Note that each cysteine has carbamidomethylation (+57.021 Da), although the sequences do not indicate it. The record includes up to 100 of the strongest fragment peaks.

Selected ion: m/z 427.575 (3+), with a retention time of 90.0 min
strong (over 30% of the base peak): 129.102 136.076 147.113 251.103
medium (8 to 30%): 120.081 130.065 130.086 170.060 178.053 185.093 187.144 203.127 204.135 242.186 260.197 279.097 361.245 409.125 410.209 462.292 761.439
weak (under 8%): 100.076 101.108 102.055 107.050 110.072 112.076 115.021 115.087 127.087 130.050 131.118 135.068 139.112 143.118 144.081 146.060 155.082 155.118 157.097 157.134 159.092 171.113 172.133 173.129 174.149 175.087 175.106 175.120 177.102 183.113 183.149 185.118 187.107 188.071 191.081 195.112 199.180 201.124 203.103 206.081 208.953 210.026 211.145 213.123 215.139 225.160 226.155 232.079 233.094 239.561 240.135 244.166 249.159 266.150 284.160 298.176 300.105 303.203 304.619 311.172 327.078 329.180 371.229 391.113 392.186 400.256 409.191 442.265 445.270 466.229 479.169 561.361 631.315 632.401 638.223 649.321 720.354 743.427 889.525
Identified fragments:
y1+: 147.113
y2+: 260.197
y3+: 361.245
y4+: 462.292
y5+: 561.361
y6+: 632.401
y7+: 761.439
y8+: 889.525
y8++: 445.270
b2+: 279.097
b3+: 392.186
b5+: 649.321
b6+: 720.354
y1-H2O+: 129.102
y1-NH3+: 130.086
y2-H2O+: 242.186
y7-H2O+: 743.427
b5-H2O+: 631.315
a2+: 251.103
internal KEA-H2O: 311.172
internal KEA: 329.180
internal LKE: 371.229
internal LKEA: 442.265
imm(K): 101.108
imm(E): 102.055
imm(Y): 136.076
ID: DYLKEAVTTLK [0.99]
Modified residues: none | Calculated mass: 1279.7024 Da | Protein: Leucine-rich PPR motif-containing protein, mitochondrial (LRPPRC, P42704) | Location: 1118-1128 | Species: Homo sapiens | Precursor neutral mass: 1279.703 Da | Order not shown by the fragments: D1-Y2

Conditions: The sample is from Homo sapiens. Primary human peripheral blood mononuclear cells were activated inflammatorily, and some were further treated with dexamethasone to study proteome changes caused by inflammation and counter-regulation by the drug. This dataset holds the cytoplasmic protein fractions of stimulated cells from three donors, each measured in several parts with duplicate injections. Conditions of this sample: material: peripheral blood mononuclear cells; treatment: inflammatory stimulation; extract: cytoplasmic protein fraction; method: Q Exactive, shotgun LC-MS/MS. Proteins were cut into peptides with trypsin. Fragmentation was done with HCD.